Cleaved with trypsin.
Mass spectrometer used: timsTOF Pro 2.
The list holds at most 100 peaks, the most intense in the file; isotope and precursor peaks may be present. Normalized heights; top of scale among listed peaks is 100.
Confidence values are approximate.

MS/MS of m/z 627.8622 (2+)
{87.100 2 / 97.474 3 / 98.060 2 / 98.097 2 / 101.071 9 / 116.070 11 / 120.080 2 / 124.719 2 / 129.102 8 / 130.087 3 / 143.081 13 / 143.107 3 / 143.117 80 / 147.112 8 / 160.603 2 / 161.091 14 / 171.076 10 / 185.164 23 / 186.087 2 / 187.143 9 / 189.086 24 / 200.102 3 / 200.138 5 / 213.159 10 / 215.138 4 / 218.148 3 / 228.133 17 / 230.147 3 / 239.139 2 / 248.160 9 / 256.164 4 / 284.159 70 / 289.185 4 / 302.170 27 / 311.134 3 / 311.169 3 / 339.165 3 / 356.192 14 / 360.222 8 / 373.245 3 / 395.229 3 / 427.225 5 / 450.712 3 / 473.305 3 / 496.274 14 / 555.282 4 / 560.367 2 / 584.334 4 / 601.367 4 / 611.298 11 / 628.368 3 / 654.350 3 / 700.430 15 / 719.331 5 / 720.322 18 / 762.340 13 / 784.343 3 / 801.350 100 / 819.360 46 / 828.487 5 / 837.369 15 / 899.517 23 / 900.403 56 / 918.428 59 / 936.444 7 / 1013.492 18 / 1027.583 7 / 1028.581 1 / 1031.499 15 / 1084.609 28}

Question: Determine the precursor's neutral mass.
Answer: Neutral mass = 2 × (m/z − 1.00728) = 1253.710 Da.

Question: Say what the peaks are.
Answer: [(101.071, "immonium Q"), (129.102, "y1-H2O"), (130.087, "y1-NH3"), (143.117, "a1"), (147.112, "y1"), (200.138, "a2"), (218.148, "y2"), (228.133, "b2"), (256.164, "int LAA"), (289.185, "y3"), (339.165, "b3-NH3"), (356.192, "b3"), (360.222, "y4"), (427.225, "b4"), (473.305, "y5"), (555.282, "b5"), (584.334, "y6-NH3"), (601.367, "y6"), (654.350, "b6"), (700.430, "y7"), (828.487, "y8"), (899.517, "y9"), (1027.583, "y10"), (1028.581, "y10 13C"), (1084.609, "y11")]

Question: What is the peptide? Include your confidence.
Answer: [+57.0215]-LGQAQVQLAAAK (0.85)

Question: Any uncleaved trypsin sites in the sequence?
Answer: No missed sites.

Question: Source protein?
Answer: Trichocyst matrix protein (GSPATT00028551001, A0BG49), residues 275 to 286; it is shared, with other genes numbering 1.

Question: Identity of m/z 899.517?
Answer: Peak at m/z 899.517, assigned y9: the last 9 residues (AQVQLAAAK), charge 1+.

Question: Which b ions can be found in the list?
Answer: b2, b3, b4, b5 and b6.